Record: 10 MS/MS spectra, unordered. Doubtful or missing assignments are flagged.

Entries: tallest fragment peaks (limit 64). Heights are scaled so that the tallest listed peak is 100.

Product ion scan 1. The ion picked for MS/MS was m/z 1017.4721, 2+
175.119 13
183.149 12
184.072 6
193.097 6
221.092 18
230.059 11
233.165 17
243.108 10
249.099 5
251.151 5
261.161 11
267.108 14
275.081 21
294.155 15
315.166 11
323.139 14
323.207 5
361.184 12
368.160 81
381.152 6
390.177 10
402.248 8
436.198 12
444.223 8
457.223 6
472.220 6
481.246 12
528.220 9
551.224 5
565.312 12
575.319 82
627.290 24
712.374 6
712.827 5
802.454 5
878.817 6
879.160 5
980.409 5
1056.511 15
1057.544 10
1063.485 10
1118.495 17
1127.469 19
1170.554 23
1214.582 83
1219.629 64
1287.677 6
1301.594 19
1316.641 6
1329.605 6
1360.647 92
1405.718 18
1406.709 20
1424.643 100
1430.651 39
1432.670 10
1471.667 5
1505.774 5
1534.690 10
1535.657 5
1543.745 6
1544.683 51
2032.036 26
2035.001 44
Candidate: GANFVNEMNGSAEFYLNR selected as M+1
Conf.: 90%
Next best: n/a
Precursor neutral mass: 2032.930 Da (M+1 peak); Order not fixed by the main ion series: G1-N3, G10-E13, L16-N17
Fragment assignments: 175.119 -> y1+, 243.108 -> b3+, 390.177 -> b4+, 402.248 -> y3+, 472.220 -> b5-NH3+, 565.312 -> y4+, 712.374 -> y5+, 1056.511 -> y9+, 1170.554 -> y10+, 1301.594 -> y11+, 1430.651 -> y12+, 1544.683 -> y13+

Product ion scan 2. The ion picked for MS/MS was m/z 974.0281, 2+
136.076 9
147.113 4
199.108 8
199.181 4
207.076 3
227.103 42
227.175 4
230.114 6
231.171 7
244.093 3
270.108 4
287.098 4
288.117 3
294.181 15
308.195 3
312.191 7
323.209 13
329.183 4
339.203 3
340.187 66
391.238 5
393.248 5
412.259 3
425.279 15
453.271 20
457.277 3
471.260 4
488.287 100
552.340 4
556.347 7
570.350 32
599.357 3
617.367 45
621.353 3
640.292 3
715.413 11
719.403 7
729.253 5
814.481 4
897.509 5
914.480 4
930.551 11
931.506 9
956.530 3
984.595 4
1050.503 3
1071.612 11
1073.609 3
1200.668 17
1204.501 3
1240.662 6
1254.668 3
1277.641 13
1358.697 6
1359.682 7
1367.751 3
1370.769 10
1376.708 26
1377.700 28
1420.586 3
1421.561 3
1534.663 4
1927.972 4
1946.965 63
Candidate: VKTQVYSVEDQVPELIV selected as M+1
Conf.: 90%
Next best: n/a
Precursor neutral mass: 1946.042 Da (M+1 peak); Order not fixed by the main ion series: V1-Q4, S7-Q11, P13-L15, I16-V17
Fragment assignments: 136.076 -> imm. Y, 231.171 -> y2+, 312.191 -> b3-NH3+, 457.277 -> b4+, 552.340 -> y5-H2O+, 556.347 -> b5+, 570.350 -> y5+, 719.403 -> b6+, 1277.641 -> b11+, 1358.697 -> b12-H2O+, 1359.682 -> b12-NH3+, 1376.708 -> b12+, 1377.700 -> b12+ M+1

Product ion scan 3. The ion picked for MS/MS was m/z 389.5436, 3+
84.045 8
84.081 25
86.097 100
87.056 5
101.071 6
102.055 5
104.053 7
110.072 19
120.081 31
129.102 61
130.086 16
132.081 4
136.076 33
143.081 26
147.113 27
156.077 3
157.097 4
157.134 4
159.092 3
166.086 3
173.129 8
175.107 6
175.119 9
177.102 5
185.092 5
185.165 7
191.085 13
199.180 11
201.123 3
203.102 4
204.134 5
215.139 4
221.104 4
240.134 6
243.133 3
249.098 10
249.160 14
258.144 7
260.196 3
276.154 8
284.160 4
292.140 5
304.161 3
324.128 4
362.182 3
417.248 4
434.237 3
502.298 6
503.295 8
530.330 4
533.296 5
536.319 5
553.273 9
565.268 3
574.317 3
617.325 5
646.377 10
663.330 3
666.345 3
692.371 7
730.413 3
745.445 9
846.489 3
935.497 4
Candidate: SMTTVLEKEK selected as M+1
Conf.: 99%
Next best: n/a
Precursor neutral mass: 1165.609 Da (M+1 peak); Order not fixed by the main ion series: S1-T3, E7-K8
Fragment assignments: 84.045 -> imm. E-H2O, 84.081 -> imm. K-NH3, 86.097 -> imm. L/I, 102.055 -> imm. E, 104.053 -> imm. M, 129.102 -> y1-H2O+, 130.086 -> y1-NH3+, 147.113 -> y1+, 191.085 -> a2+, 258.144 -> y2-H2O+, 276.154 -> y2+, 533.296 -> y4+, 646.377 -> y5+, 745.445 -> y6+, 846.489 -> y7+

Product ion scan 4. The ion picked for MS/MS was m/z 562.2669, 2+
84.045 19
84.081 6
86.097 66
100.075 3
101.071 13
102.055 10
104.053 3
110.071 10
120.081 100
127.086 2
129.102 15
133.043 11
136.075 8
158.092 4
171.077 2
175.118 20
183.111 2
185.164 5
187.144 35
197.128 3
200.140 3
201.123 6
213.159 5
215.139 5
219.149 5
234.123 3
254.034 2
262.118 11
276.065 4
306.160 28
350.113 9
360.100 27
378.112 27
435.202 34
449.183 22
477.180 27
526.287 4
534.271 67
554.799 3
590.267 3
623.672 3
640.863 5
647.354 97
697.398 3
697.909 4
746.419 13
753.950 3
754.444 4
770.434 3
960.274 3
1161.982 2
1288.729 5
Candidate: C[Pyro-carbamidomethyl]SFVLVEMR
Conf.: 70%
Next best: n/a
Precursor neutral mass: 1122.519 Da
Fragment assignments: 84.045 -> imm. E-H2O, 86.097 -> imm. L/I, 102.055 -> imm. E, 104.053 -> imm. M, 120.081 -> imm. F, 158.092 -> y1-NH3+, 175.118 -> y1+, 185.164 -> int(VL-CO), 213.159 -> int(VL), 306.160 -> y2+, 350.113 -> a3+, 360.100 -> b3-H2O+, 378.112 -> b3+, 435.202 -> y3+, 449.183 -> a4+, 477.180 -> b4+, 534.271 -> y4+, 590.267 -> b5+, 647.354 -> y5+, 746.419 -> y6+

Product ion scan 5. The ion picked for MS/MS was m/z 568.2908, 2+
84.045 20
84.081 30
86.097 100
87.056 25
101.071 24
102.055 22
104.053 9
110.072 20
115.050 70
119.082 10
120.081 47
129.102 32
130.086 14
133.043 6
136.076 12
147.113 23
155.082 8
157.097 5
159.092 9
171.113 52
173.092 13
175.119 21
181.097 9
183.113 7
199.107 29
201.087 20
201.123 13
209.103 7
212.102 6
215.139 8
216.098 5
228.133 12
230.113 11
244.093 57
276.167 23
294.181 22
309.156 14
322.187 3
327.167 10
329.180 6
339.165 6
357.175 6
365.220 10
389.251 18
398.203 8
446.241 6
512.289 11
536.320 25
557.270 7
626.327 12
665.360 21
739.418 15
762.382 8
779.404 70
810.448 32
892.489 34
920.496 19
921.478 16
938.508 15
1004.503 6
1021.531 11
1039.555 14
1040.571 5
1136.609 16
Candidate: [Carbamyl]-AELNEFLTR
Conf.: 85%
Next best: n/a
Precursor neutral mass: 1134.567 Da; Order not fixed by the main ion series: none
Fragment assignments: 84.045 -> imm. E-H2O, 86.097 -> imm. L/I, 87.056 -> a1+, 102.055 -> imm. E, 115.050 -> b1+, 120.081 -> imm. F, 175.119 -> y1+, 215.139 -> int(LT), 216.098 -> a2+, 228.133 -> int(LN), 244.093 -> b2+, 276.167 -> y2+, 329.180 -> a3+, 339.165 -> b3-H2O+, 357.175 -> b3+, 389.251 -> y3+, 536.320 -> y4+, 665.360 -> y5+, 762.382 -> y6-NH3+, 779.404 -> y6+, 892.489 -> y7+, 1004.503 -> y8-NH3+, 1021.531 -> y8+

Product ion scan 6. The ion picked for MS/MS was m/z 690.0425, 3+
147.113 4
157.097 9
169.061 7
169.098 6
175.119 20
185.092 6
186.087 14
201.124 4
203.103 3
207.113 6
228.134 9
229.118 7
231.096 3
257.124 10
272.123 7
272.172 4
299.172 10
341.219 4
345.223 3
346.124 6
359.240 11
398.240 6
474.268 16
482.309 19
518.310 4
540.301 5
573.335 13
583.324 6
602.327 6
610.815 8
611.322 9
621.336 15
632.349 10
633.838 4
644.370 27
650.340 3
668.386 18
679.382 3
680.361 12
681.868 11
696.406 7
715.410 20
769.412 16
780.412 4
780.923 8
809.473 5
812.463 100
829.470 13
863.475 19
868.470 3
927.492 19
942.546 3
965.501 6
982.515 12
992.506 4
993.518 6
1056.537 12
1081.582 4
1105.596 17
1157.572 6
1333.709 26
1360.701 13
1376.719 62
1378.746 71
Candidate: GQAVNLILTTEDPAAVEAVR selected as M+1
Conf.: 99%
Next best: n/a
Precursor neutral mass: 2067.106 Da (M+1 peak); Order not fixed by the main ion series: G1-Q2, V4-L6, L8-T9, A18-V19
Fragment assignments: 169.061 -> b2-NH3+, 175.119 -> y1+, 186.087 -> b2+, 257.124 -> b3+, 299.172 -> int(QAV), 341.219 -> int(NLI), 345.223 -> y3+, 346.124 -> int(TED), 398.240 -> int(AVNL), 474.268 -> y4+, 573.335 -> y5+, 583.324 -> b6+, 644.370 -> y6+, 679.382 -> b7-NH3+, 696.406 -> b7+, 715.410 -> y7+, 812.463 -> y8+, 927.492 -> y9+, 1056.537 -> y10+, 1157.572 -> y11+

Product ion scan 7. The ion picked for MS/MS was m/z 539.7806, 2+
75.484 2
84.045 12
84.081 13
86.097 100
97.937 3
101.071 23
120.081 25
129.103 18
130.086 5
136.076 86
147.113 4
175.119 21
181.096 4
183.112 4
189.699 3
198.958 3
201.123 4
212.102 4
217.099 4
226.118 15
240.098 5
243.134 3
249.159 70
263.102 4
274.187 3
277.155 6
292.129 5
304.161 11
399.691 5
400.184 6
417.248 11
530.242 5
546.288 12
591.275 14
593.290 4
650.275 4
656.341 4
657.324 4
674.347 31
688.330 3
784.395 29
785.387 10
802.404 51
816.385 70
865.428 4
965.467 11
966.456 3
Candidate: IYQQEIER
Conf.: 99%
Next best: n/a
Precursor neutral mass: 1077.547 Da; Order not fixed by the main ion series: none
Fragment assignments: 84.045 -> imm. E-H2O, 86.097 -> imm. L/I, 101.071 -> imm. Q, 136.076 -> imm. Y, 175.119 -> y1+, 243.134 -> int(EI), 249.159 -> a2+, 277.155 -> b2+, 292.129 -> int(YQ), 304.161 -> y2+, 417.248 -> y3+, 546.288 -> y4+, 656.341 -> y5-H2O+, 657.324 -> y5-NH3+, 674.347 -> y5+, 784.395 -> y6-H2O+, 802.404 -> y6+, 965.467 -> y7+

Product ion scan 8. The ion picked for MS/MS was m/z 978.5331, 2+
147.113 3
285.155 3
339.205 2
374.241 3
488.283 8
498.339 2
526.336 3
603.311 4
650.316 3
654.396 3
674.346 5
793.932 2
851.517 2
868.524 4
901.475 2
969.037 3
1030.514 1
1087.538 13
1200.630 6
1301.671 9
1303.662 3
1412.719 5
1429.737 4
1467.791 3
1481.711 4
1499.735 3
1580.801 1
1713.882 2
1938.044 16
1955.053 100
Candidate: KLNGLQTLGENIADNGGIK selected as M+1
Conf.: 99%
Next best: n/a
Precursor neutral mass: 1955.052 Da (M+1 peak); Order not fixed by the main ion series: K1-L2, N3-L5, N11-I12, G16-I18
Fragment assignments: 147.113 -> y1+, 285.155 -> int(LNG), 339.205 -> b3-NH3+, 374.241 -> y4+, 488.283 -> y5+, 498.339 -> a5+, 526.336 -> b5+, 603.311 -> y6+, 654.396 -> b6+, 674.346 -> y7+, 868.524 -> b8+, 901.475 -> y9+, 969.037 -> p-H2O++, 1030.514 -> y10+, 1087.538 -> y11+, 1200.630 -> y12+, 1301.671 -> y13+, 1412.719 -> y14-NH3+, 1429.737 -> y14+, 1467.791 -> b14+, 1713.882 -> y17+, 1955.053 -> p+

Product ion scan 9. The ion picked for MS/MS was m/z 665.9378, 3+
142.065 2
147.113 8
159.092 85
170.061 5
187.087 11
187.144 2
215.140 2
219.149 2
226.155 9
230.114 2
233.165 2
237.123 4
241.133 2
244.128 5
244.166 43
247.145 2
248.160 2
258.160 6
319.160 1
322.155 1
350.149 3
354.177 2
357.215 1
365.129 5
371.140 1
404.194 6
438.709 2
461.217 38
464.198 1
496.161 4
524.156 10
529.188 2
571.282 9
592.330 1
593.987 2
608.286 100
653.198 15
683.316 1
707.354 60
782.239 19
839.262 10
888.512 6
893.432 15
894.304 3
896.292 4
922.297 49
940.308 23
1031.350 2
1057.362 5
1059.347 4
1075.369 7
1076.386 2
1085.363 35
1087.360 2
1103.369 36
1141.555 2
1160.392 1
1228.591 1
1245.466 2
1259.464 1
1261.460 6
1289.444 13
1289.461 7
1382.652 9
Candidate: C[Pyro-carbamidomethyl]EGGHEEGTYWVFGC[Carbamidomethyl]PK
Conf.: 70%
Next best: n/a
Precursor neutral mass: 1994.792 Da
Fragment assignments: 147.113 -> y1+, 159.092 -> imm. W, 219.149 -> int(VF-CO), 226.155 -> y2-H2O+, 244.166 -> y2+, 247.145 -> int(VF), 322.155 -> int(YW-CO), 350.149 -> int(YW), 354.177 -> y6++, 365.129 -> int(FGC[Carbamidomethyl]), 404.194 -> y3+, 438.709 -> y7-NH3++, 461.217 -> y4+, 464.198 -> int(VFGC[Carbamidomethyl]), 496.161 -> a5+, 524.156 -> b5+, 608.286 -> y5+, 653.198 -> b6+, 707.354 -> y6+, 782.239 -> b7+, 839.262 -> b8+, 893.432 -> y7+, 922.297 -> b9-H2O+, 940.308 -> b9+, 1085.363 -> b10-H2O+, 1103.369 -> b10+, 1261.460 -> a11+, 1289.461 -> b11+

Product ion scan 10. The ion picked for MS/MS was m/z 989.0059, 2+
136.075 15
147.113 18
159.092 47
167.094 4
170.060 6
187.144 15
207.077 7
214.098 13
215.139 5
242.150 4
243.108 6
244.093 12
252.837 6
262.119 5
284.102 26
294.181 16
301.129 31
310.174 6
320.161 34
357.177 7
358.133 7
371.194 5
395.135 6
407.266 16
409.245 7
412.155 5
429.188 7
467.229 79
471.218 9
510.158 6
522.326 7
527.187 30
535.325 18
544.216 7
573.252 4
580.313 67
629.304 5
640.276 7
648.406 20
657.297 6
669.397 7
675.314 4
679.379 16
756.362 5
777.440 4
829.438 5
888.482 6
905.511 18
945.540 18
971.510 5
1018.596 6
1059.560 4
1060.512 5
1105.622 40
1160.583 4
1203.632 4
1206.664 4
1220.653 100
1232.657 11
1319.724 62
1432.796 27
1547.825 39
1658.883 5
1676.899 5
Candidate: WNQDLVDSLQELQLFK selected as M+1
Conf.: 90%
Next best: n/a
Precursor neutral mass: 1975.997 Da (M+1 peak); Order not fixed by the main ion series: W1-N2
Fragment assignments: 147.113 -> y1+, 159.092 -> imm. W, 242.150 -> int(LQ), 243.108 -> int(NQ), 244.093 -> int(QD), 284.102 -> b2-NH3+, 294.181 -> y2+, 301.129 -> b2+, 357.177 -> int(QDL), 358.133 -> int(NQD), 371.194 -> int(LQE), 407.266 -> y3+, 412.155 -> b3-NH3+, 429.188 -> b3+, 471.218 -> int(NQDL), 527.187 -> b4-NH3+, 535.325 -> y4+, 544.216 -> b4+, 629.304 -> a5+, 640.276 -> b5-NH3+, 648.406 -> y5+, 657.297 -> b5+, 756.362 -> b6+, 777.440 -> y6+, 829.438 -> y14-H2O++, 888.482 -> y7-NH3+, 905.511 -> y7+, 1018.596 -> y8+, 1105.622 -> y9+, 1203.632 -> y10-NH3+, 1220.653 -> y10+, 1319.724 -> y11+, 1432.796 -> y12+, 1547.825 -> y13+, 1658.883 -> y14-NH3+

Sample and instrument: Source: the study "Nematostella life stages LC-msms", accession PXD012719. Organism(s): Nematostella vectensis. Digested with trypsin. Acquired on Q Exactive. Multiply charged fragments may be listed at their singly charged m/z, since the data were charge-deconvoluted.